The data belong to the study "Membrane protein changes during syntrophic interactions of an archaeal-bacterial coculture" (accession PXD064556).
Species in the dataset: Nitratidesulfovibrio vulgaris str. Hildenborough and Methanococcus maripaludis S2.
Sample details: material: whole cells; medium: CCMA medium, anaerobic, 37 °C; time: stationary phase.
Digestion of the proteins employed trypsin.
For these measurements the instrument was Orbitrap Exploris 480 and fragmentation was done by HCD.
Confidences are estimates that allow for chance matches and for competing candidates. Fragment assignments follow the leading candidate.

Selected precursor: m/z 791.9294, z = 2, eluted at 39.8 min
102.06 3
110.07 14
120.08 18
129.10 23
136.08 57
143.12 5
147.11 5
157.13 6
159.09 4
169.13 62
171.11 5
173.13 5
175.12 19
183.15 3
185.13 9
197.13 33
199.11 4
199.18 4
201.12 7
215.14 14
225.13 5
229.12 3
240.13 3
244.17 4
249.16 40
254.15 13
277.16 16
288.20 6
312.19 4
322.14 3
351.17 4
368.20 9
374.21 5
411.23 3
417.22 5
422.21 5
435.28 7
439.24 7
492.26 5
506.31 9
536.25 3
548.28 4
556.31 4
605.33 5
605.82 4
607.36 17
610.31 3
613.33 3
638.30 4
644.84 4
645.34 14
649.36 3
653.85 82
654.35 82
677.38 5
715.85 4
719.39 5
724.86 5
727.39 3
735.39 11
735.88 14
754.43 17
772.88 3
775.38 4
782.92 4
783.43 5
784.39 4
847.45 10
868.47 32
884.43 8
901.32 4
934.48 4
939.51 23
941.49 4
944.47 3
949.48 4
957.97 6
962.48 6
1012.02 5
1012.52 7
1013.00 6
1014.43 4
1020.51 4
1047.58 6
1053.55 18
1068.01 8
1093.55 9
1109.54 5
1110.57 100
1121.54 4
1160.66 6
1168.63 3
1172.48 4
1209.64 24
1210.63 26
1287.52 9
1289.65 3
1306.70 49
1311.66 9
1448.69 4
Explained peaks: y1+ +R = 175.12; y2+ +L = 288.20; y3+ +F = 435.28; y4+ +A = 506.31; y5+ +T = 607.36; y6+ +F = 754.43; y7+ +N = 868.47; y8+ +A = 939.51; y9+ +N = 1053.55; y10+ +G = 1110.57; y11+ +V = 1209.64; y11++ = 605.33; y12+ +P = 1306.70; y12++ = 653.85; y13++ +Y = 735.39; b2+ +IY = 277.16; b3+ +P = 374.21; y10-NH3+ = 1093.55; y12-H2O++ = 644.84; y12-NH3++ = 645.34; a2+ = 249.16; parent-H2O++ = 782.92; int PV-CO = 169.13; int PV = 197.13; int PVG = 254.15; int YPVG = 417.22; int PVGNA = 439.24; imm(F) = 120.08; imm(Y) = 136.08; y12++ isotope = 654.35; parent-H2O++ isotope = 783.43
Candidate peptides:
1. IYPVGNANFTAFLR (confidence 99%)
Mods: none | Chemical formula: C75H111N19O19 | Backbone bonds with an ion: 13 of 13 | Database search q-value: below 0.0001 | From protein: HAD-superfamily hydrolase, subfamily IIA (DVU_1941, Q72AQ1) | Taxon: Nitratidesulfovibrio vulgaris | Measured neutral mass: 1581.844 Da